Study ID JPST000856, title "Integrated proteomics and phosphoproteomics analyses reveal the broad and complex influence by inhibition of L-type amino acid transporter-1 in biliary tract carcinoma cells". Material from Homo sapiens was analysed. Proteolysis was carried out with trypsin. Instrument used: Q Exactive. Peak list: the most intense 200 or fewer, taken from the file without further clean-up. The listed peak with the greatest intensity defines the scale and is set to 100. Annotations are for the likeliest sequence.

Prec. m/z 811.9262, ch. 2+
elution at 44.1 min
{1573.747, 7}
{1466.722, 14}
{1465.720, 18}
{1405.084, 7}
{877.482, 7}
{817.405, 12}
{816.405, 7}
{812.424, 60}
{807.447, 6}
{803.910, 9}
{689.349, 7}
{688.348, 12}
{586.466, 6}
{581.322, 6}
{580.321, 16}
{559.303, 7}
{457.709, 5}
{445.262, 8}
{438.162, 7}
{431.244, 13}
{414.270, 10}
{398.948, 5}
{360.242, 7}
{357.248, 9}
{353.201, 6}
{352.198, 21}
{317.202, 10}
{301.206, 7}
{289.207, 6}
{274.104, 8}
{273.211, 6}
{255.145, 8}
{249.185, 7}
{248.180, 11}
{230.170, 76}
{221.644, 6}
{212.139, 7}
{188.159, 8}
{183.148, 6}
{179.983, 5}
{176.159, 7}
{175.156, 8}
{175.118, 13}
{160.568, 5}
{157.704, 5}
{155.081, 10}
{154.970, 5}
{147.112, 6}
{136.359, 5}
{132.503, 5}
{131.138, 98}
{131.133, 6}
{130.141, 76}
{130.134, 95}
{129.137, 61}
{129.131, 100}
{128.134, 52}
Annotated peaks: 128.13 tag reporter, 129.13 tag reporter, 129.14 tag reporter, 130.13 tag reporter, 130.14 tag reporter, 131.13 tag reporter, 131.14 tag reporter, 175.12 y1, 230.17 intact tag, 255.15 y2-17, 289.21 a1, 317.20 b1, 352.20 y3-17, 353.20 y3-17 isotope, 431.24 b2, 559.30 b3, 580.32 y6, 581.32 y6 isotope, 688.35 b4, 689.35 b4 isotope, 807.45 y8, 816.41 b5
Putative peptide: (tmt)-SNQEQVQPGGPPR (99%)
Modified residues: a TMT 6/10/11-plex tag on the N-terminus | Molecular formula: C65[13C]4H112N21[15N]O23 | Calculated mass: 1621.8375 Da | Error: +0.2 ppm | Intensity explained: 69% | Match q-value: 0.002 | Source protein: 3'-5' exoribonuclease HELZ2 (HELZ2, Q9BYK8) | Taxon: Homo sapiens | Order not fixed by the main ion series: V6-Q7, P8-P12